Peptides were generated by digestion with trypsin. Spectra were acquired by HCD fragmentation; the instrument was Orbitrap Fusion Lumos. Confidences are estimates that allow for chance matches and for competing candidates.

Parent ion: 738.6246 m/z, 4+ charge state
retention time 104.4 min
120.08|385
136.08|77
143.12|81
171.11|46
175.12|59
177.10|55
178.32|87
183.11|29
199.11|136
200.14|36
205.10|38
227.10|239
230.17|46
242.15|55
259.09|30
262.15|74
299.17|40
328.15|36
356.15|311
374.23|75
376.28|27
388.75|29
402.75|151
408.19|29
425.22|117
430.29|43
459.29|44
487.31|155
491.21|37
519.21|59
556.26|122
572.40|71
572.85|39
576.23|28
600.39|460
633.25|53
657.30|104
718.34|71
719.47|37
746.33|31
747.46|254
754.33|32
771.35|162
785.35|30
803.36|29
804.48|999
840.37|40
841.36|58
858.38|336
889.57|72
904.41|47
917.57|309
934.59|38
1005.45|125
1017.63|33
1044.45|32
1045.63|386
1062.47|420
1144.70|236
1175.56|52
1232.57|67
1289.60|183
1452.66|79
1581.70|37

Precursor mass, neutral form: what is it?
Taking the proton mass 1.00728 off the m/z and then multiplying by 4 gives 2950.469 Da.

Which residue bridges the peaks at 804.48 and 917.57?
The observed gap, 113.09, agrees with the residue mass of leucine or isoleucine (L/I), 113.08.

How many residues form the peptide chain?
Residues: 25.

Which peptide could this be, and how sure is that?
(+229.16)-SLGLFGLQVPEEYGGLGFSNTMYSR [99%]

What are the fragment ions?
b6 804.48
b4 600.39
y9 1062.47
b8 1045.63
immonium F 120.08
y7 858.38
internal PEE 356.15
b7 917.57
b5 747.46
internal PE 227.10
b9 1144.70
y12 1289.60
y6 771.35
b3 487.31
internal PE-CO 199.11
y8 1005.45
y4 556.26
y3 425.22
y5 657.30
internal LG-CO 143.12
y13 1452.66
immonium Y 136.08
y2 262.15
a7 889.57
a4 572.40
y11 1232.57
y1 175.12
internal PEEY 519.21
y7-NH3 841.36
internal FG-CO 177.10
internal LQ 242.15
internal PEEYGG 633.25
y10 1175.56
y16++ 904.41
cleaved tag 230.17
internal LG 171.11
b2 430.29
internal GLQ 299.17
y7-H2O 840.37
internal FG 205.10
y14 1581.70
a5 719.47
a8 1017.63
y9-H2O 1044.45
y6-NH3 754.33
internal EE 259.09
y3-NH3 408.19
internal PEEYG 576.23

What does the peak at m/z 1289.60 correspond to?
That's y12 at m/z 1289.60, in other words the last 12 residues (GGLGFSNTMYSR), charge 1+.